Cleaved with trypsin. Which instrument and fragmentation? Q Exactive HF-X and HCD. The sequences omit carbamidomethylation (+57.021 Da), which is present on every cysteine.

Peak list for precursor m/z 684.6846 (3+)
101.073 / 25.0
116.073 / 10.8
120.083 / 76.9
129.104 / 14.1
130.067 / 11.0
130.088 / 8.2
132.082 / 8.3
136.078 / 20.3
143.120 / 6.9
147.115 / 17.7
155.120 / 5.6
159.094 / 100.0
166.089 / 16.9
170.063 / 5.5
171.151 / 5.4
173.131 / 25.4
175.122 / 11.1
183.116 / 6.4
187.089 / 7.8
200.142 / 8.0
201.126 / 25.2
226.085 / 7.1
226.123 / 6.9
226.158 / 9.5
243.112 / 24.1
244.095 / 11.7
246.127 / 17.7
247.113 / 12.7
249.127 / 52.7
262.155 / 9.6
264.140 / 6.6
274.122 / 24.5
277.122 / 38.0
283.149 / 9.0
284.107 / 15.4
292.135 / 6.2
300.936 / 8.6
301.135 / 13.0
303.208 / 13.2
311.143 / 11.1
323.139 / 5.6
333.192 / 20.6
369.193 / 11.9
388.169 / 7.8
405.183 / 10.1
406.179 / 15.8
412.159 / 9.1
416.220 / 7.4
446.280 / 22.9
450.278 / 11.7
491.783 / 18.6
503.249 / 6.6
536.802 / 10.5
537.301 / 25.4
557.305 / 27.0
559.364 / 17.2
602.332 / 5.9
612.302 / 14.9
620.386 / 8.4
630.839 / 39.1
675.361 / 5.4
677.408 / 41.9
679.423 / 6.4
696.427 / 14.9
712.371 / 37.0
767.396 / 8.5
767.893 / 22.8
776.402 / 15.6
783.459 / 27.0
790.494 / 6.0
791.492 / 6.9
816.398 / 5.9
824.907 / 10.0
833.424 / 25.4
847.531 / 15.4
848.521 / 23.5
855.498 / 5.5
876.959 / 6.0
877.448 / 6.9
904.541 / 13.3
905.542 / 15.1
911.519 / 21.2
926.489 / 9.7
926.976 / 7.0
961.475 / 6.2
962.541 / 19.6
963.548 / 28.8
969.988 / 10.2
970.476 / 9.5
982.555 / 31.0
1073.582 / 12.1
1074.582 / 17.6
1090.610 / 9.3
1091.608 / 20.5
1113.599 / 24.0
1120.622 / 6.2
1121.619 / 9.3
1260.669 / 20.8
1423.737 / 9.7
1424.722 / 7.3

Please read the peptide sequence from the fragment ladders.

The precursor at m/z 684.6846 with charge 3+ has a neutral mass of 2051.032 Da.

Stepping through the y ions from the C-terminus, beginning from water plus a proton (19.018):
y1 175.122: +156.104 = R
y2 262.155: +87.033 = S
y3 333.192: +71.037 = A
y4 446.280: +113.088 = L/I
y5 559.364: +113.084 = L/I
y6 696.427: +137.063 = H
y7 783.459: +87.032 = S
y8 911.519: +128.060 = Q
y9 982.555: +71.036 = A
y10 1113.599: +131.044 = M
y11 1260.669: +147.070 = F
y12 1423.737: +163.068 = Y
End of the y ladder to MH+: 628.30 = residues left unassigned

Putting the steps together: (628.30 Da)YFMAQSHLLASR. This is not a full sequence. Read L as L or I.

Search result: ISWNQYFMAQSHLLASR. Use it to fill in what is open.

The gap of 628.30 is ISWNQ, calculated 628.297.
Peptide mass: 2051.005 Da (calculated).

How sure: firm, 99%
Assigned peaks:
101.073,imm(Q)
120.083,imm(F)
136.078,imm(Y)
159.094,imm(W)
173.131,a2
175.122,y1
183.116,b2-H2O
201.126,b2
243.112,NQ internal
246.127,SW-CO internal
262.155,y2
264.140,QY-CO internal
274.122,SW internal
283.149,YF-CO internal
292.135,QY internal
301.135,WN internal
311.143,YF internal
333.192,y3
369.193,b3-H2O
388.169,SWN internal
406.179,NQY internal
446.280,y4
491.783,y9²⁺
557.305,y10²⁺
559.364,y5
630.839,y11²⁺
696.427,y6
712.371,y12²⁺
767.396,y13-H2O²⁺
767.893,y13-NH3²⁺
776.402,y13²⁺
783.459,y7
824.907,y14-NH3²⁺
833.424,y14²⁺
911.519,y8
961.475,y16-NH3²⁺
969.988,y16²⁺
982.555,y9
1113.599,y10
1260.669,y11
1423.737,y12
Another precursor seems to contribute: FEQDGLGGLFGVK, 2+, precursor 683.87. Ions: y1 147.115, b2 277.122, y3 303.208, b3 405.183, y4 450.278, y6 620.386, y7 677.408, y8 790.494, y10 962.541, y11 1090.610